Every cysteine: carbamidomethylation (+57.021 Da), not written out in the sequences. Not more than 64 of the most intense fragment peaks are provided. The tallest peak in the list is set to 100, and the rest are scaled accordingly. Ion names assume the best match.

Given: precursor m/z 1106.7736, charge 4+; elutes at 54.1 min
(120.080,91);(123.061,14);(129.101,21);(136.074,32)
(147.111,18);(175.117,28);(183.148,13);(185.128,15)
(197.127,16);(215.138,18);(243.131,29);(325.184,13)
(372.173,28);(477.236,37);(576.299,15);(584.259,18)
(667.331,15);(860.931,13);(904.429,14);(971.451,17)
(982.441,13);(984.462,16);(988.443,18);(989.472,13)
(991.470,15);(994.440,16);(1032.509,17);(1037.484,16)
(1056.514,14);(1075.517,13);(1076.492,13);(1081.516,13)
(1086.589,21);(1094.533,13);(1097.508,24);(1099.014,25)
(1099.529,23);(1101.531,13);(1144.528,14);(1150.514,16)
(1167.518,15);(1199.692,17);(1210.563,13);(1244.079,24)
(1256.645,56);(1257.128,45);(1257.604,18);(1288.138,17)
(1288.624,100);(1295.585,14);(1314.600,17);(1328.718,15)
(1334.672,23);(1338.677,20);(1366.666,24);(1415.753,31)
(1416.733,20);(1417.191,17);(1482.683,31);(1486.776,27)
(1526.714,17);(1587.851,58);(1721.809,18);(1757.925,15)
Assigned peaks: 175.117 y1; 860.931 y15 2+; 904.429 y16 2+; 1244.079 y22 2+; 988.443 y26 3+; 1037.484 y27 3+; 1721.809 y30 2+; 667.331 b6; 982.441 b9; 1167.518 b11; 1314.600 b12; 1150.514 b11-NH3; 120.080 imm F; 136.074 imm Y
Shortlist: {"NPQVDIAEDNAFFPSEYSLSQYTSPVSDLDGVDYPKPYR": 0.60}
Neutral mass: 4423.065 Da

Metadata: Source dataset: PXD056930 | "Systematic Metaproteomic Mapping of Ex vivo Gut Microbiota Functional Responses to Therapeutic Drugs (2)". Experimental condition: organism: human gut metagenome; material: feces (ex vivo cultured gut microbiota). Protein cleavage by trypsin. The spectra come from Orbitrap Exploris 480, and fragmentation was by HCD.